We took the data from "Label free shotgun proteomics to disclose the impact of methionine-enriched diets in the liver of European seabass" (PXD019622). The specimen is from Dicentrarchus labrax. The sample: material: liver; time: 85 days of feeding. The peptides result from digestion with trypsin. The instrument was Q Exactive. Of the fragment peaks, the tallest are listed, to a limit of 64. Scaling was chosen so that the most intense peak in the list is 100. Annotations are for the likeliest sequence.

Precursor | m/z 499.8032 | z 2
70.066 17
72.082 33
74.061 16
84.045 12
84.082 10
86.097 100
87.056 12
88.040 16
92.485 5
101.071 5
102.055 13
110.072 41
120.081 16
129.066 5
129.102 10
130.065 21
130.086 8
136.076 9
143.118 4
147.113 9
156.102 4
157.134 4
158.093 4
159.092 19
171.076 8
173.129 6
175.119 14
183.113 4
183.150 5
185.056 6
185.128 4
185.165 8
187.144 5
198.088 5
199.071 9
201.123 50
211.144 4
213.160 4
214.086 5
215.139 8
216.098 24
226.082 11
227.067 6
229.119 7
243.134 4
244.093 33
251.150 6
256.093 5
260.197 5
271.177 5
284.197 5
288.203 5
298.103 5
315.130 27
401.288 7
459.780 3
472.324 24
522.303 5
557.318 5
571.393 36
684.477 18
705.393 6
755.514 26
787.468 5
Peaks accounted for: y1 +R at 175.119, y2 +L at 288.203, y3 +L at 401.288, y4 +A at 472.324, y5 +V at 571.393, y6 +L at 684.477, y7 +A at 755.514, b2 +NE at 244.093, b3 +A at 315.130, y1-NH3 at 158.093, y2-NH3 at 271.177, b2-H2O at 226.082, b2-NH3 at 227.067, b3-NH3 at 298.103, a1 at 87.056, a2 at 216.098, internal AL-CO at 157.134, internal AL at 185.128, internal LV-CO at 185.165, internal LV at 213.160, internal ALV at 284.197, immonium V at 72.082, immonium E-H2O at 84.045, immonium L/I at 86.097, immonium E at 102.055
Likeliest peptide: NEALVALLR
Certainty: 0.99
Chemical formula: C44H79N13O13; Mass error: -0.2 ppm; Backbone bonds with an ion: 7 of 8; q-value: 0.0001; Residues the ladder does not order: N1-E2